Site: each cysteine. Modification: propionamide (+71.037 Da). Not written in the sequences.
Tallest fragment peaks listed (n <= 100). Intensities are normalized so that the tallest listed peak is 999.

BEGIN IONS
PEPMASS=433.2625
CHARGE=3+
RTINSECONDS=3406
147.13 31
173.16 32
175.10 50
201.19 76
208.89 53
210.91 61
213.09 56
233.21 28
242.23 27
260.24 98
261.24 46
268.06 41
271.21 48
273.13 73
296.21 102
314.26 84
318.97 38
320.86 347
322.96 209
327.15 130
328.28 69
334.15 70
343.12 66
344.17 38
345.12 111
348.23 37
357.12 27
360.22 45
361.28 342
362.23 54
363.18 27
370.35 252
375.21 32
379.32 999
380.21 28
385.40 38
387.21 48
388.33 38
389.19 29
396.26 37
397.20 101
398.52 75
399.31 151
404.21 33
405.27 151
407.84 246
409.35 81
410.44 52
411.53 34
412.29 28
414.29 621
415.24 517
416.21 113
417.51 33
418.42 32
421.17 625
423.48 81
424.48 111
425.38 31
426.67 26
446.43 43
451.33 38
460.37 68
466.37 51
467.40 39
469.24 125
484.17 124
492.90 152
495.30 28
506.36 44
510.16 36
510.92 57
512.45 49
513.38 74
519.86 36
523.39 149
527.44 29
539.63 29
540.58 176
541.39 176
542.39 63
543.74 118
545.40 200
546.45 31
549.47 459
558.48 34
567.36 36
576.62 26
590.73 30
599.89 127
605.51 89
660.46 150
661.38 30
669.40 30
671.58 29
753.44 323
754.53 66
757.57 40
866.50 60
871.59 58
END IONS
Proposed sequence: VTIIGPDLKDVK
Confidence: almost certain, 99%
Modified residues: none; Error: +0.3 ppm; Matched intensity: 21%; Bonds covered: 8 of 11
Ions assigned: y1 = 147.13, a2 = 173.16, b2 = 201.19, b3-H2O = 296.21, b3 = 314.26, y3 = 361.28, y3 isotope = 362.23, b8 2+ = 405.27, y7 2+ = 407.84, b4-H2O = 409.35, b9 2+ = 469.24, b5 = 484.17, y9 2+ = 492.90, y10 2+ = 549.47, y11 2+ = 599.89, y8 = 871.59

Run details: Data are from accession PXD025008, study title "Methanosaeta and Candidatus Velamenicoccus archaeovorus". The sample: run type: fraction series; organism: Methanosaeta and Candidatus Velamenicoccus archaeovorus (enrichment culture); material: cells; medium: methanogenic medium with limonene as carbon source; fraction: gel slice 10. Peptides were produced with trypsin as the protease. Fragmentation by CID; spectra measured on LTQ Orbitrap Velos. Expect fragment mass errors of up to 0.5 m/z.